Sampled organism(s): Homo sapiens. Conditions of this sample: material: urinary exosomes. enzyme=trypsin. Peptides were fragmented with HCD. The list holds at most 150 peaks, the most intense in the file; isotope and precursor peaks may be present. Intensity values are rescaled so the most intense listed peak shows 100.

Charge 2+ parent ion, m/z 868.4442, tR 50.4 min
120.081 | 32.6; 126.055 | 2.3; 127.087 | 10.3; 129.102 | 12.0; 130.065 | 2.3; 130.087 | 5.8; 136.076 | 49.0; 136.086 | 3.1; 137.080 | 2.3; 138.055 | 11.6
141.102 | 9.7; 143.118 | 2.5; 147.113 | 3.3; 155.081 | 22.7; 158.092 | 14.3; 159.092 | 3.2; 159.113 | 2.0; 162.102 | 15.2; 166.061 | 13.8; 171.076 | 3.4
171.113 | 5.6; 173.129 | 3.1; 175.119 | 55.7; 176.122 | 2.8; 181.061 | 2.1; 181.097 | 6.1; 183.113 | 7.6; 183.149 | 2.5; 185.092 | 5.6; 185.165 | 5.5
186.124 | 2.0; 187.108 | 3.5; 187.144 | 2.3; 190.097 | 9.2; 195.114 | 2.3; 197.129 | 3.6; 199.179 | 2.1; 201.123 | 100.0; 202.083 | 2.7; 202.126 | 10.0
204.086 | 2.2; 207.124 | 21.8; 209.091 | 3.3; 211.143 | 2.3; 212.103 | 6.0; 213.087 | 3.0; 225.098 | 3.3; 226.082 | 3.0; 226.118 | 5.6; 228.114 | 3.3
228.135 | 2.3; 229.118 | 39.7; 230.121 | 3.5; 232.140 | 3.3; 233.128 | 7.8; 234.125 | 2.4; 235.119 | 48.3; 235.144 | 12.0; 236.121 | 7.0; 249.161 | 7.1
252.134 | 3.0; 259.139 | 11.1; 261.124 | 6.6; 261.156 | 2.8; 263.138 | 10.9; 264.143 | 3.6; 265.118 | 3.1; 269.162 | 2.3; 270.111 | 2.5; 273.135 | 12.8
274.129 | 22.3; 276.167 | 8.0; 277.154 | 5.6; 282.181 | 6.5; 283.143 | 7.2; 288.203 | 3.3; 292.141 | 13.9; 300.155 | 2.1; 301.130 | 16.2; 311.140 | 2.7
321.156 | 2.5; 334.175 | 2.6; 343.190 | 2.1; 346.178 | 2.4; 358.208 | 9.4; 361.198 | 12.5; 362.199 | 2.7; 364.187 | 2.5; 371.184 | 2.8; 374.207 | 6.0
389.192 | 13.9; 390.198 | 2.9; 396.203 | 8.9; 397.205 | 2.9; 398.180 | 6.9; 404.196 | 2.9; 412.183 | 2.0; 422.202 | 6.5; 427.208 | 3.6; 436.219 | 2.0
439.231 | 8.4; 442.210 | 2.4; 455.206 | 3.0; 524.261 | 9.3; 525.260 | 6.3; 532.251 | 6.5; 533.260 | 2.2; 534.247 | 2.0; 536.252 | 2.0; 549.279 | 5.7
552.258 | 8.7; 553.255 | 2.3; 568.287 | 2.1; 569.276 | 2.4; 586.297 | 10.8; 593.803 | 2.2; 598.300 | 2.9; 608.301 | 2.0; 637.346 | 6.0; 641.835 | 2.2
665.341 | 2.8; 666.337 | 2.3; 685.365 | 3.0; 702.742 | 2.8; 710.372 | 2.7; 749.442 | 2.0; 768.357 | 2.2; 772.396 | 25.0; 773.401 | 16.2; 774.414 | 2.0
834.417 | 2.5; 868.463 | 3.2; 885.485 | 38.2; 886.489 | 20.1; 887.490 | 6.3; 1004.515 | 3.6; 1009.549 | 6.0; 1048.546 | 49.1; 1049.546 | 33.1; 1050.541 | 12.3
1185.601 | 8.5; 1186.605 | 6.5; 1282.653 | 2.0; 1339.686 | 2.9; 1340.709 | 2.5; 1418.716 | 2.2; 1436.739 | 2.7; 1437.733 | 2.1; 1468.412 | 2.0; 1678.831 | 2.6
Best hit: DLAPGPHYLSVFYTR
Est. probability: 99%
PTMs: none
Error: +0.5 ppm
Share of listed intensity explained: 68%
Bonds covered: 13 of 14
Protein match: Fibrocystin (PKHD1, P08F94)
Position in protein: 1542-1556
Organism: Homo sapiens
Neutral mass: 1734.874 Da
Annotated peaks:
ion	m/z
immonium F	120.081
int. PG-CO	127.087
immonium Y	136.076
immonium Y M+1	137.080
int. PG	155.081
y1-NH3	158.092
int. SV-CO	159.113
y1	175.119
y1 M+1	176.122
int. SV	187.108
a2	201.123
a2 M+1	202.126
int. PH-CO	207.124
int. APG	226.118
b2	229.118
b2 M+1	230.121
int. PH	235.119
int. PH M+1	236.121
int. YL-CO	249.161
int. PGP	252.134
y2-NH3	259.139
int. YT	265.118
int. HY-CO	273.135
y2	276.167
int. YL	277.154
int. LAP	282.181
int. FY-CO	283.143
int. GPH	292.141
b3	300.155
int. HY	301.130
int. FY	311.140
int. SVF	334.175
int. YLS-H2O	346.178
int. YLS	364.187
int. PGPH	389.192
int. PGPH M+1	390.198
int. PHY	398.180
int. FYT	412.183
y3-NH3	422.202
b5-H2O	436.219
y3	439.231
int. GPHY	455.206
int. PGPHY	552.258
y4-H2O	568.287
y4-NH3	569.276
y4	586.297
int. PHYLS	598.300
y10 2+	641.835
int. PGPHYL	665.341
y5	685.365
y6	772.396
y6 M+1	773.401
y7	885.485
y7 M+1	886.489
y7 M+2	887.490
y8	1048.546
y8 M+1	1049.546
y8 M+2	1050.541
y9	1185.601
y9 M+1	1186.605
y10	1282.653
y11	1339.686
y12-H2O	1418.716
y12	1436.739
y12 M+1	1437.733